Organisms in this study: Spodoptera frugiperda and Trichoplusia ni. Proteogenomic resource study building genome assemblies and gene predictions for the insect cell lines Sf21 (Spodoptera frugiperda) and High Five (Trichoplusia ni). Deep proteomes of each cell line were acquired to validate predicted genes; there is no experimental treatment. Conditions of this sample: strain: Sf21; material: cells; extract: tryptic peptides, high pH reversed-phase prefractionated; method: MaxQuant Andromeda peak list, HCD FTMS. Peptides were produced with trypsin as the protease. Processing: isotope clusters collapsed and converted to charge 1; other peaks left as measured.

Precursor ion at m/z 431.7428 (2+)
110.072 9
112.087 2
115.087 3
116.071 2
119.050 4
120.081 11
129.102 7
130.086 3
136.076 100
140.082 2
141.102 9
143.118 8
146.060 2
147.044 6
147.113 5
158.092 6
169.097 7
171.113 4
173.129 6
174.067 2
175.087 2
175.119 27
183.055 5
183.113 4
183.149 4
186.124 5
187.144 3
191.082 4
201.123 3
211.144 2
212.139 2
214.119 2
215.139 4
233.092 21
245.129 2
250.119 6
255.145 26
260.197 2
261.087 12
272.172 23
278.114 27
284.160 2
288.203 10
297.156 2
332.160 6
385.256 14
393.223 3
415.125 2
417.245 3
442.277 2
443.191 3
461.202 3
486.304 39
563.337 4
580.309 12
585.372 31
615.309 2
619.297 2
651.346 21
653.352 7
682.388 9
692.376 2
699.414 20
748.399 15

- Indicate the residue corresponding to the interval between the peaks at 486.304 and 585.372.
  The gap amounts to 99.068; the matching residue is valine (V) at residue mass 99.068.

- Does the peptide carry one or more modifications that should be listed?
  No reportable modification.

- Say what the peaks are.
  {"175.119": "y1 +R", "272.172": "y2 +P", "385.256": "y3 +I", "486.304": "y4 +T", "585.372": "y5 +V", "699.414": "y6 +N", "278.114": "b2 +YN", "158.092": "y1-NH3", "255.145": "y2-NH3", "682.388": "y6-NH3", "261.087": "b2-NH3", "461.202": "b4-NH3", "250.119": "a2", "173.129": "int VT-CO", "183.113": "int VT-H2O", "183.149": "int IP-CO", "186.124": "int NV-CO", "187.144": "int TI-CO", "201.123": "int VT", "211.144": "int IP", "214.119": "int NV", "215.139": "int TI", "112.087": "imm(R-NH3)", "136.076": "imm(Y)"}

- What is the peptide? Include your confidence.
  YNVTIPR (confidence 99%)

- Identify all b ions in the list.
  b2.

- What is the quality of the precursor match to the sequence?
  The m/z should be 431.7427 in theory, so the error is +0.2 ppm.

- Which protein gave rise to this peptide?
  Regulator of nonsense transcripts 2 (LOC118273613, A0A9R0DAW7, Spodoptera frugiperda), residues 240 to 246 (not unique: other genes encoding it, 2).